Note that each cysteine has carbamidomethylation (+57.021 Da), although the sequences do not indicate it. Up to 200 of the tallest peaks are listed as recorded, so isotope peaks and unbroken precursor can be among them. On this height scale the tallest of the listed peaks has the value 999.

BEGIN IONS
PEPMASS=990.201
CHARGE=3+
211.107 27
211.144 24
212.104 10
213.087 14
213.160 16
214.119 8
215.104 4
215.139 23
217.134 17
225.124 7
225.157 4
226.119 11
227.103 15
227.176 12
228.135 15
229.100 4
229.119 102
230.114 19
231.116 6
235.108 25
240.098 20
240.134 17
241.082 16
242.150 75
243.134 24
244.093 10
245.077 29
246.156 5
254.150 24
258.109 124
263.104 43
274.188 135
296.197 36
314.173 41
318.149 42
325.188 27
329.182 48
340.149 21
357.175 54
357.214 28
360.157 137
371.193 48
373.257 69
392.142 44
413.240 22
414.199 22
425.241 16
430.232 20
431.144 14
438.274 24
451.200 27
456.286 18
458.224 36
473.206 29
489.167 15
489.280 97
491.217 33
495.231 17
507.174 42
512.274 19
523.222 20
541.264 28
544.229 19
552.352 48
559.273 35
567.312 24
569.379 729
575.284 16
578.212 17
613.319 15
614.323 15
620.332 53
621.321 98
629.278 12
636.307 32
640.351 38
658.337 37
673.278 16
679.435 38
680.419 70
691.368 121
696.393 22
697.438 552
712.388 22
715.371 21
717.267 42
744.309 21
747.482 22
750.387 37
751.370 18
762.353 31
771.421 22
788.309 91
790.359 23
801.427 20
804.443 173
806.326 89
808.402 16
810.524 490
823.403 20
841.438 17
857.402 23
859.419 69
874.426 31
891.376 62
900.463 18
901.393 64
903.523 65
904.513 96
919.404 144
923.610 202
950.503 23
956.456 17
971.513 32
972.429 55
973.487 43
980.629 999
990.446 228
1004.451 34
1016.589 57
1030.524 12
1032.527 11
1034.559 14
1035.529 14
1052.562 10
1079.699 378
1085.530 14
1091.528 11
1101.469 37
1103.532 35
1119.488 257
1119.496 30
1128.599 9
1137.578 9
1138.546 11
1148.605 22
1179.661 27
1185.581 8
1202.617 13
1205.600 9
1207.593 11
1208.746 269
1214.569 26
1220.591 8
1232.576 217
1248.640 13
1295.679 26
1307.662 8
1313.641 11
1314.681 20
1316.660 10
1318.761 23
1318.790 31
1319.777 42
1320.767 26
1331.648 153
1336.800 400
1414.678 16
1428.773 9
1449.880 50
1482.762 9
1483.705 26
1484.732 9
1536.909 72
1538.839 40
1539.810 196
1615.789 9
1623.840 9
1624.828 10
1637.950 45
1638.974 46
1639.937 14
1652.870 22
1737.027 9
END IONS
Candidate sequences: {"EVFDEDALAELVTSIQEVGLLQPVVVR": "firm, 99%"}
Elemental formula: C133H218N32O44
Monoisotopic mass: 2967.5805 Da
Share of listed intensity explained: 67%
Organism: Streptomyces rimosus
Measured neutral mass: 2967.581 Da
Annotated peaks: 211.11 b2-18 | 213.16 int LV | 215.14 int EL-28 | 225.12 int EL-18 | 226.12 int QP | 227.18 int LL | 229.12 b2 | 230.11 int QE-28 | 231.12 int QE-28 M+1 | 235.11 int FD-28 | 240.10 int QE-18 | 242.15 int IQ | 243.13 int EL | 245.08 int DE | 258.11 int QE | 263.10 int FD | 274.19 y2 | 296.20 int PVV | 314.17 int LAE | 325.19 int QPV | 329.18 int SIQ | 357.18 int QEV | 371.19 int IQE | 373.26 y3 | 413.24 int AELV | 414.20 int QEVG | 430.23 int TSIQ | 431.14 int DEDA | 438.27 int LQPV | 458.22 int SIQE | 473.21 b4-18 | 491.22 b4 | 507.17 int FDED | 552.35 y5-17 | 569.38 y5 | 680.42 y6-17 | 697.44 y6 | 717.27 b6-18 | 788.31 b7-18 | 806.33 b7 | 810.52 y7 | 901.39 b8-18 | 919.40 b8 | 923.61 y8 | 972.43 b9-18 | 980.63 y9 | 1016.59 y19-18^2+ | 1079.70 y10 | 1101.47 b10-18 | 1119.49 b10 | 1208.75 y11 | 1214.57 b11-18 | 1232.58 b11 | 1313.64 b12-18 | 1318.79 y12-18 | 1319.78 y12-17 | 1331.65 b12 | 1336.80 y12 | 1414.68 b13-18 | 1449.88 y13 | 1536.91 y14 | 1637.95 y15 | 1737.03 y16

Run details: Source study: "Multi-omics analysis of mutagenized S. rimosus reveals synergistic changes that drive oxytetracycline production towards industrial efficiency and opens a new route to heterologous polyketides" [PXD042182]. Origin (species): Streptomyces rimosus subsp. rimosus. Sample conditions: material: cells. Peptides were produced with trypsin as the protease. Run on Q Exactive HF. Charge deconvolution was applied to those fragments whose charge was readable.